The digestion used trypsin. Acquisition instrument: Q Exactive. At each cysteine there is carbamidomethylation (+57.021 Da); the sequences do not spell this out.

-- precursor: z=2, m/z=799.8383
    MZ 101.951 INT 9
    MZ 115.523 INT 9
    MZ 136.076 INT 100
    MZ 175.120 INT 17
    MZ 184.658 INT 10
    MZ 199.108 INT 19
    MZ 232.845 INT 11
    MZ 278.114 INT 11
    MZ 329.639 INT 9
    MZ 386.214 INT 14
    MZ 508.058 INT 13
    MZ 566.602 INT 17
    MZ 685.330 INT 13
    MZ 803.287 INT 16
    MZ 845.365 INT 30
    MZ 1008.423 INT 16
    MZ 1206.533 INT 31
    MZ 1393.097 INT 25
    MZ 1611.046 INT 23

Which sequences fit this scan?
GGYDPTYCNANPNR
Estimated probability: 99%

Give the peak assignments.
{"imm(Y)": 136.076, "y(10)+": 1206.533, "y(7)+": 845.365, "int. PT": 199.108, "y(1)+": 175.120, "y(8)+": 1008.423, "y(3)+": 386.214, "y(6)+": 685.330, "b(3)+": 278.114}

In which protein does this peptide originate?
Glycine/betaine/sarcosine/D-proline reductase family selenoprotein B (HMPREF9195_00486, A0AA87TFR0, Treponema medium), residues 272 to 285 (shared; other genes: 1).

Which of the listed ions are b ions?
b3.

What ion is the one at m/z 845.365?
m/z 845.365, ion y(7)+, the last 7 residues (CNANPNR), charge 1+.

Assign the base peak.
You are looking at imm(Y) at m/z 136.076, which corresponds to the immonium ion of tyrosine.